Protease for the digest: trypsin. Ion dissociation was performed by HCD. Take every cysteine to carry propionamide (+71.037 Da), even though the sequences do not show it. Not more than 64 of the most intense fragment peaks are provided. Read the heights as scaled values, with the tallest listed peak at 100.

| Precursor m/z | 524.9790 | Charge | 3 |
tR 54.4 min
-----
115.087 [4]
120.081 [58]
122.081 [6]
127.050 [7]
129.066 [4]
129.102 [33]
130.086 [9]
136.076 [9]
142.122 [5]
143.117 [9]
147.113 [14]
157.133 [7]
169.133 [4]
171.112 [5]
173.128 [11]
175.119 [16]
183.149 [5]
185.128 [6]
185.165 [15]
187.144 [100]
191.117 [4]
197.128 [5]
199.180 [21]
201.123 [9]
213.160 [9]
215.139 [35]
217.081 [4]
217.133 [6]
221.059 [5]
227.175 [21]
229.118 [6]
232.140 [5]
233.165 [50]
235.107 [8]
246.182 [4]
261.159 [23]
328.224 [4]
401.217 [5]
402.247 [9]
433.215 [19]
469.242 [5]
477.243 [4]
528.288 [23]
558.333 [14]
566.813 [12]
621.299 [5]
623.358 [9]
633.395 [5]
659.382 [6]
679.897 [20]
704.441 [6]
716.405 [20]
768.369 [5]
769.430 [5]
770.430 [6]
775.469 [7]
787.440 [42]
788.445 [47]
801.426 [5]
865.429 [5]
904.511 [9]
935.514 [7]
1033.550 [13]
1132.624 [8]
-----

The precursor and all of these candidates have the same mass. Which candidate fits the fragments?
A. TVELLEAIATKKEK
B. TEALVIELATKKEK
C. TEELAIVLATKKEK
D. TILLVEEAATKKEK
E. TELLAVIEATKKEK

D fits best.

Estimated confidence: 99%
Assignments:
129.102: y1-18
130.086: y1-17
147.113: y1
187.144: a2
197.128: b2-18
215.139: b2
328.224: b3
566.813: y10(2+)
623.358: y11(2+)
633.395: y5
679.897: y12(2+)
704.441: y6
775.469: y7
904.511: y8
1033.550: y9
1132.624: y10